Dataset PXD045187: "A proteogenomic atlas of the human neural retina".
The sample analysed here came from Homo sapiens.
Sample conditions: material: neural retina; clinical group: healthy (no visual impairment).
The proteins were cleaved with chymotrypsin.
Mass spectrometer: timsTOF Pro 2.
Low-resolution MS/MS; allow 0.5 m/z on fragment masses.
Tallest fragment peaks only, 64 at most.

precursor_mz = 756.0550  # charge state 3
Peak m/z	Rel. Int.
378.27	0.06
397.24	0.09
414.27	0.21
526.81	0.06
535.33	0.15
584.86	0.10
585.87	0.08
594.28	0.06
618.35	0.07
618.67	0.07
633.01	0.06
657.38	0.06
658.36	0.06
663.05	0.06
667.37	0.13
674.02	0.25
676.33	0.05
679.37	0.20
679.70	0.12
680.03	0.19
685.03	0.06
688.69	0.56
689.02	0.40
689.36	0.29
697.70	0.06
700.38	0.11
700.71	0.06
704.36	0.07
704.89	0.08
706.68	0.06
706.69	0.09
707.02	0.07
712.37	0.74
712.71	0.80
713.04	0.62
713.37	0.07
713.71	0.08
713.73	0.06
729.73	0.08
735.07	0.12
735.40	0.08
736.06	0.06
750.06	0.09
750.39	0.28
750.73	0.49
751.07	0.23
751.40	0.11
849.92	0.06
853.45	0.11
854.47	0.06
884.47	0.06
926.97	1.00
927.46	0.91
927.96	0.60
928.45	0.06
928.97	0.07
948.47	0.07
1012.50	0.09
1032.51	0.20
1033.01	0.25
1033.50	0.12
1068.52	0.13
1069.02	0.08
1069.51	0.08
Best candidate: GKKVADALTNAVAHVDDM[Oxidation]PNAL
Confidence: 0.90
Modified residues: oxidation on M18 | Calculated mass: 2265.1423 Da | Explained intensity: 32% | Cleavages seen: 7 of 21 | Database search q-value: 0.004 | Precursor neutral mass: 2265.143 Da | Residues the ladder does not order: G1-T9, N10-A11, A13-D16, P19-A21
Identified fragments: 397.24 -> y_4-NH3, 414.27 -> y_4, 535.33 -> b_11++, 584.86 -> b_12++, 658.36 -> y_6-H2O, 676.33 -> y_6, 680.03 -> b_14-H2O++, 688.69 -> b_14++ or b_20+++, 712.71 -> b_21+++, 750.39 -> prec-H2O+++, 853.45 -> b_17++, 884.47 -> b_9, 926.97 -> b_18++, 1068.52 -> b_21++